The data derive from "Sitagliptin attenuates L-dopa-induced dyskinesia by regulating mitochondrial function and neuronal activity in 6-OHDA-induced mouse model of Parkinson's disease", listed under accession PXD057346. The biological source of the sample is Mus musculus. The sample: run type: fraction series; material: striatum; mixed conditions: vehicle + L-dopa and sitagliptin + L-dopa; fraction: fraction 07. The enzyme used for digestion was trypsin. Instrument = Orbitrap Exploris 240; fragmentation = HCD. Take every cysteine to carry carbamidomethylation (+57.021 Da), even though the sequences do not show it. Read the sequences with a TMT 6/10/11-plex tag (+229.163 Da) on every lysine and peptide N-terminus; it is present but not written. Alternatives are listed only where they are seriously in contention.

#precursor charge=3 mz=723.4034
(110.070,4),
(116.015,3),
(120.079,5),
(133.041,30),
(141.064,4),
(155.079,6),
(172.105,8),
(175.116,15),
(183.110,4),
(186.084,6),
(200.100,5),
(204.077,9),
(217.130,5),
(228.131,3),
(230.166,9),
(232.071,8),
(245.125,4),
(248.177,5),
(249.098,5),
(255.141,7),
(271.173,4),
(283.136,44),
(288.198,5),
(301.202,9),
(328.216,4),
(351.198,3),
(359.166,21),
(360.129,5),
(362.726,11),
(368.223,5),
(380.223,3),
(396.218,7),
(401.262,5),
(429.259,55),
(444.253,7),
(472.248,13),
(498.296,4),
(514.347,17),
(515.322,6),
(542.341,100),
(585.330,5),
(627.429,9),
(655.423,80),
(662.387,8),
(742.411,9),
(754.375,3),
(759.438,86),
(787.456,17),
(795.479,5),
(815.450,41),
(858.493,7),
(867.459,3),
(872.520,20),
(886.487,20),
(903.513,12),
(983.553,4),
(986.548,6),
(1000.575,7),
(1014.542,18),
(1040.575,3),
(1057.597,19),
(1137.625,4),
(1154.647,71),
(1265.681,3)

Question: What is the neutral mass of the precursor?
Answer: Neutral mass = 3 × (m/z − 1.00728) = 2167.188 Da.

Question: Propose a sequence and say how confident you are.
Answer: AQLLCAQPGQLPFNIIR (very high)

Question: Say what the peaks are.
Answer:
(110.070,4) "?",
(116.015,3) "?",
(120.079,5) "imm(F)",
(133.041,30) "imm(C(cam))",
(141.064,4) "?",
(155.079,6) "internal PG",
(172.105,8) "internal AQ-CO",
(175.116,15) "y1",
(183.110,4) "?",
(186.084,6) "internal GQ",
(200.100,5) "internal AQ",
(204.077,9) "internal CA-CO",
(217.130,5) "internal PF-CO",
(228.131,3) "internal NI",
(230.166,9) "tag ion",
(232.071,8) "internal CA",
(245.125,4) "internal PF",
(248.177,5) "?",
(249.098,5) "?",
(255.141,7) "?",
(271.173,4) "y2-NH3",
(283.136,44) "internal QPG",
(288.198,5) "y2",
(301.202,9) "b1",
(328.216,4) "?",
(351.198,3) "?",
(359.166,21) "internal PFN",
(360.129,5) "internal CAQ",
(362.726,11) "?",
(368.223,5) "?",
(380.223,3) "y6++",
(396.218,7) "internal PGQL",
(401.262,5) "a2",
(429.259,55) "b2",
(444.253,7) "?",
(472.248,13) "internal LPFN",
(498.296,4) "y4-NH3",
(514.347,17) "a3",
(515.322,6) "y4",
(542.341,100) "b3",
(585.330,5) "internal PFNII",
(627.429,9) "a4",
(655.423,80) "b4",
(662.387,8) "y5",
(742.411,9) "y6-NH3",
(754.375,3) "?",
(759.438,86) "y6",
(787.456,17) "a5",
(795.479,5) "?",
(815.450,41) "b5",
(858.493,7) "a6",
(867.459,3) "?",
(872.520,20) "y7",
(886.487,20) "b6",
(903.513,12) "?",
(983.553,4) "y8-NH3",
(986.548,6) "a7",
(1000.575,7) "y8",
(1014.542,18) "b7",
(1040.575,3) "y9-NH3",
(1057.597,19) "y9",
(1137.625,4) "y10-NH3",
(1154.647,71) "y10",
(1265.681,3) "y11-NH3"

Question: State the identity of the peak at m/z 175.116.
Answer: The peak at m/z 175.116 belongs to y1, i.e. the last residue (R), charge 1+.